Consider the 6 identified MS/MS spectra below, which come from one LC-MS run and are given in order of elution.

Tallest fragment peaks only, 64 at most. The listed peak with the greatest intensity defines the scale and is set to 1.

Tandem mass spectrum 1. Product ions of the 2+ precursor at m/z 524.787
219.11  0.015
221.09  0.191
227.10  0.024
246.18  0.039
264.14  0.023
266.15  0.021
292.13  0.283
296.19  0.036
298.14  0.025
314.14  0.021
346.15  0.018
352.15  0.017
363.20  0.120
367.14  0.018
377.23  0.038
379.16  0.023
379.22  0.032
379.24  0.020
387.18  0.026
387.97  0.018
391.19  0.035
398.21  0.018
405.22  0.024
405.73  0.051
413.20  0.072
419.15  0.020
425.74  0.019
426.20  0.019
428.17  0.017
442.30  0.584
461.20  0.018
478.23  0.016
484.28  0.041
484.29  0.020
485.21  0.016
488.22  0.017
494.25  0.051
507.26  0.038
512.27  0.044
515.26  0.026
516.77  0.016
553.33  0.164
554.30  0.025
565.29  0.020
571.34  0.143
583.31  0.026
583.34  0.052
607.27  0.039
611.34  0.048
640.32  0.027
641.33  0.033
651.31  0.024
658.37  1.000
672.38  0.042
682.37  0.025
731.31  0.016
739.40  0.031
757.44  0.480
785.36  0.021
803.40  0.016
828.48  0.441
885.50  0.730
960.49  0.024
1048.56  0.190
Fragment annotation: 246.18 y2 +VK, 442.30 y4 +PV, 571.34 y5 +E, 658.37 y6 +S, 757.44 y7 +V, 379.22 y7^2, 828.48 y8 +A, 885.50 y9 +G, 221.09 b2 +YG, 292.13 b3 +A, 391.19 b4 +V, 478.23 b5 +S, 607.27 b6 +E, 803.40 b8 +PV, 553.33 y5-18, 405.73 y8-18^2, 264.14 a3, 363.20 a4, 1048.56 p, 227.10 int(EP), 296.19 int(PVV), 314.14 int(SEP), 413.20 int(VSEP)
First choice: YGAVSEPVVK, probability 99%
Share of listed intensity explained: 82%
Cleavages seen: 7 of 9
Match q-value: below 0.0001
Taxon: Akkermansia muciniphila
Neutral mass: 1047.559 Da

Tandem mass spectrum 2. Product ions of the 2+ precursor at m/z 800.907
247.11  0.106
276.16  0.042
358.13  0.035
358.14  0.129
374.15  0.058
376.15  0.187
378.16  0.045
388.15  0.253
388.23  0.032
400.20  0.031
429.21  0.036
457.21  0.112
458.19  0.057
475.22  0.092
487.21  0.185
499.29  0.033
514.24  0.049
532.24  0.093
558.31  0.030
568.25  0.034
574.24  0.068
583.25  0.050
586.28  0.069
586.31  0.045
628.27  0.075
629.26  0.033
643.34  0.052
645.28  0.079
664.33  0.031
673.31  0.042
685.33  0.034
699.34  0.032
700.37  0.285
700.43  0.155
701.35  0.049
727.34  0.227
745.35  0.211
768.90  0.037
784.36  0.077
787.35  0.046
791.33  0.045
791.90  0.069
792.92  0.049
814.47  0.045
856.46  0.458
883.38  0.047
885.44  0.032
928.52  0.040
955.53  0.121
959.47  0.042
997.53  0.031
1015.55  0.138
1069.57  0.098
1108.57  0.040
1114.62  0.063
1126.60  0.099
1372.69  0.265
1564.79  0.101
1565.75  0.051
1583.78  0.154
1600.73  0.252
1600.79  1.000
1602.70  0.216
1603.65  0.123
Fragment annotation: 499.29 y4, 643.34 y6 +GS, 700.37 y7 +G, 856.46 y9 +GV, 955.53 y10 +V, 1069.57 y11 +N, 1126.60 y12 +G, 1372.69 y14 +M(ox)V, 376.15 b3 +EVM(ox), 475.22 b4 +V, 532.24 b5 +G, 745.35 b7 +NV, 1108.57 y12-18, 358.14 b3-18, 457.21 b4-18, 514.24 b5-18, 628.27 b6-18, 629.26 b6-17, 727.34 b7-18, 784.36 b8-18, 768.90 p-64^2, 791.90 p-18^2
First choice: EVM(ox)VGNVGVGGSNPIR, probability 99%
Share of listed intensity explained: 41%
Cleavages seen: 9 of 15
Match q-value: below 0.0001
Taxon: Akkermansia muciniphila
Neutral mass: 1599.799 Da

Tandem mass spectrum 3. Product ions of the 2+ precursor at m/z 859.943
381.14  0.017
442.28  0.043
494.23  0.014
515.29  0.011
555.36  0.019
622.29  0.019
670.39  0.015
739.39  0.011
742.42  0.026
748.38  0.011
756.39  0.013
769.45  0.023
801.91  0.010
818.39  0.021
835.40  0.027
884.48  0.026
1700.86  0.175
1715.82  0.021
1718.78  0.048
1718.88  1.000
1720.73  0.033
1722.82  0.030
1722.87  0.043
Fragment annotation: 442.28 y4, 555.36 y5 +I, 670.39 y6 +D, 769.45 y7 +V, 884.48 y8 +D, 381.14 b3 +EHN, 494.23 b4 +L, 622.29 b5 +Q, 835.40 b7 +NV, 1718.88 p
First choice: EHNLQNVDVDIPLGR, probability 90%
Share of listed intensity explained: 73%
Cleavages seen: 8 of 14
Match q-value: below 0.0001
Taxon: Akkermansia muciniphila
Neutral mass: 1717.871 Da

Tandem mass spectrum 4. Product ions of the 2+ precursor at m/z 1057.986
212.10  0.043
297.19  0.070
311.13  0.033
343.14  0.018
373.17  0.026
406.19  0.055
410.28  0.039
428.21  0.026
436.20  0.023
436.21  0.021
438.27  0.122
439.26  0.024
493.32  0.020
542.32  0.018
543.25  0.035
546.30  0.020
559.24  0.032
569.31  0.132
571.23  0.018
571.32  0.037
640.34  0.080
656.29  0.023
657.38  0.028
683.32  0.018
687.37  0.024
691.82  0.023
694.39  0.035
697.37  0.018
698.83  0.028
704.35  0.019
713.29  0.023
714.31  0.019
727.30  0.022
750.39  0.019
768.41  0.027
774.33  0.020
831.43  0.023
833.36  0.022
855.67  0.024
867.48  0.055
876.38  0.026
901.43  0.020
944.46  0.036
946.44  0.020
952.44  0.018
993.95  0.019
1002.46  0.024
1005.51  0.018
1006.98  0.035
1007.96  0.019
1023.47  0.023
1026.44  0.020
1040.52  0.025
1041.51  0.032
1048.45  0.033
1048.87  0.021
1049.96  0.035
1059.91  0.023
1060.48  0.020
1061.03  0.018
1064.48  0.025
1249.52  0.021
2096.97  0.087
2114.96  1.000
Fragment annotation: 406.19 y4, 656.29 y6 +SY, 876.38 y8 +YG, 952.44 y17^2, 212.10 b3 +GGP, 438.27 b5 +II, 569.31 b6 +M, 640.34 b7 +A, 768.41 b8 +Q, 867.48 b9 +V, 750.39 b8-18, 410.28 a5, 2114.96 p
First choice: GGPIIMAQVENEYGSYGSDK, probability 90%
Share of listed intensity explained: 55%
Cleavages seen: 9 of 19
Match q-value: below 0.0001
Taxon: Akkermansia muciniphila
Neutral mass: 2113.957 Da

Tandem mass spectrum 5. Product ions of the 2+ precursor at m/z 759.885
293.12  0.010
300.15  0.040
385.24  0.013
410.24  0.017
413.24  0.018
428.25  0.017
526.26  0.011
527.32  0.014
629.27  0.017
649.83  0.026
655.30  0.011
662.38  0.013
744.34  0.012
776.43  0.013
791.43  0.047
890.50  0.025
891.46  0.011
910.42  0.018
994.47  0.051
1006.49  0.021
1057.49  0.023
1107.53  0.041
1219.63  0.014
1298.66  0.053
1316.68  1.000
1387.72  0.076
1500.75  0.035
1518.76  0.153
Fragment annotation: 662.38 y6, 791.43 y7 +E, 890.50 y8 +V, 1219.63 y12, 1316.68 y13 +P, 1387.72 y14 +A, 629.27 b7, 1298.66 y13-18, 1518.76 p, 526.26 int(PGSNAV)
First choice: MAPGSNAVETMGLLK, probability 90%
Share of listed intensity explained: 78%
Cleavages seen: 6 of 14
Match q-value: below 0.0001
Taxon: Akkermansia muciniphila
Neutral mass: 1517.755 Da
Likely interfering peptide: IADITDDTLNGMIK (2+, m/z 760.39): 300.15 b3, 413.24 b4, 744.34 b7, 891.46 y8, 1006.49 y9, 1107.53 y10

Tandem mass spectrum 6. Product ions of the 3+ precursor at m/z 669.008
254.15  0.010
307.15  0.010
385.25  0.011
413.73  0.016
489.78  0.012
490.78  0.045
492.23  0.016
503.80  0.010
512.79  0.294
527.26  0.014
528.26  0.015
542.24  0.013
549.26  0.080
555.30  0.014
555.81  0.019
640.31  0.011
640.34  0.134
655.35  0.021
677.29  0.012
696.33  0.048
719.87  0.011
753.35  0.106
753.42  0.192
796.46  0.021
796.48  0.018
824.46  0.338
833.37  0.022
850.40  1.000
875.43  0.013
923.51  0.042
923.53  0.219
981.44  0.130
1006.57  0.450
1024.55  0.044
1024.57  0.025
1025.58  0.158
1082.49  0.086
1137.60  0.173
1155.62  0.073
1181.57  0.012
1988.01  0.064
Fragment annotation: 549.26 y5, 696.33 y6 +F, 753.35 y7 +G, 850.40 y8 +P, 981.44 y9 +M, 1082.49 y10 +T, 1181.57 y11 +V, 527.26 b5, 640.34 b6 +I, 753.42 b7 +L, 824.46 b8 +A, 923.53 b9 +V, 1024.57 b10 +T, 512.79 b10^2, 1155.62 b11 +M, 655.35 b13^2 +PG, 833.37 y8-17, 1006.57 b10-18, 1137.60 b11-18, 719.87 b14-18^2
First choice: RPASDILAVTMPGFGTTDR, probability 99%
Share of listed intensity explained: 86%
Cleavages seen: 10 of 18
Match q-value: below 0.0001
Taxon: Akkermansia muciniphila
Neutral mass: 2004.002 Da

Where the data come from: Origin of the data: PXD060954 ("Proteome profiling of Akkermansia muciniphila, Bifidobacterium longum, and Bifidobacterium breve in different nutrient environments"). The analysed material came from Akkermansia muciniphila ATCC BAA-835. The study asks how glycans shape growth and protein expression of Akkermansia muciniphila, Bifidobacterium breve and Bifidobacterium longum in monoculture and pairwise co-culture. Cultures were grown anaerobically for 24 h in BHI base medium alone or with glucose + N-acetylglucosamine, mucin or arabinoxylan, with three biological replicates each, and analysed by label-free proteomics. The sample: strain: ATCC BAA-835; treatment: monoculture; medium: BHI base medium; material: cell pellet; time: 24 h. Proteins were proteolysed with trypsin. The instrument in this experiment was timsTOF Pro.